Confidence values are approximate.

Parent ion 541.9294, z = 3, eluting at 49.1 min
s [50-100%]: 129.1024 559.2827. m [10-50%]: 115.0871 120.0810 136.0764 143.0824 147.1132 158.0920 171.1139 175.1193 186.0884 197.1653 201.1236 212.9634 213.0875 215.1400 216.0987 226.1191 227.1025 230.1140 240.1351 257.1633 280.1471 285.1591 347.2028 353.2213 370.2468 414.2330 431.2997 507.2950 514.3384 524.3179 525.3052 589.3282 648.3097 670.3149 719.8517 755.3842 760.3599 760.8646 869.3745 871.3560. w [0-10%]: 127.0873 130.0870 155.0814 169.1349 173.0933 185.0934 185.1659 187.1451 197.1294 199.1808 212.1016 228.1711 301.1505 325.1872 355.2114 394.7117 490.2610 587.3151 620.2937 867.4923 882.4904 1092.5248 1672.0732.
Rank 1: NAVTQEFGPVPDTAR, carrying a sodium ion in place of a proton (+21.982 Da) at an undetermined site
Estimated confidence: tentative, 40%
Lower-ranked matches: none of these (tentative, 60%)
Neutral mass: 1622.766 Da
Marked peaks:
559.28,y5
670.31,y12^2
719.85,y13^2
120.08,F immonium
158.09,a2
175.12,y1
347.20,y3
186.09,b2
280.15,y5^2
257.16,a3
285.16,b3
869.37,b8
1092.52,y10-H2O

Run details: The sample is from Bos taurus. The sample: strain: German Holstein; material: kidney cortex and medulla; medium: total mixed ration, 15% crude protein. enzyme=trypsin. Run on Q Exactive HF.